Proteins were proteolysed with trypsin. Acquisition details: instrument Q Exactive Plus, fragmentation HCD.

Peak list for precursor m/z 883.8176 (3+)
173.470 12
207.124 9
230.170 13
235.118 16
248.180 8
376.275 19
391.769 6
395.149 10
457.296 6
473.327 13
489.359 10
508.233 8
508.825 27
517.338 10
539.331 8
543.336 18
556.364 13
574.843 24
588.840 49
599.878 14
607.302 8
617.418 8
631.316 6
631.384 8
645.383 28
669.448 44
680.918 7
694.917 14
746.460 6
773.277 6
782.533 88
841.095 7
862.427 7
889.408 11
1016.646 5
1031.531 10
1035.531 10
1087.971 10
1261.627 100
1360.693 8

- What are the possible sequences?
  (+229.16)-NLVIIPHC(+57.02)LVPEC(+57.02)EEQIK(+229.16), 99%

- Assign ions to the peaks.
  207.124 -> internal PH-CO, 230.170 -> tag ion, 235.118 -> internal PH, 376.275 -> y(1)+, 395.149 -> internal PHC(+57.02), 457.296 -> b(2)+, 489.359 -> y(2)+, 508.233 -> internal IPHC(+57.02), 508.825 -> b(7)++, 556.364 -> b(3)+, 588.840 -> b(8)++, 607.302 -> internal PHC(+57.02)LV, 617.418 -> y(3)+, 631.316 -> y(8)++, 645.383 -> b(9)++, 669.448 -> b(4)+, 694.917 -> b(10)++, 746.460 -> y(4)+, 773.277 -> internal PEC(+57.02)EEQ, 782.533 -> b(5)+, 1016.646 -> b(7)+, 1035.531 -> y(6)+, 1261.627 -> y(8)+, 1360.693 -> y(9)+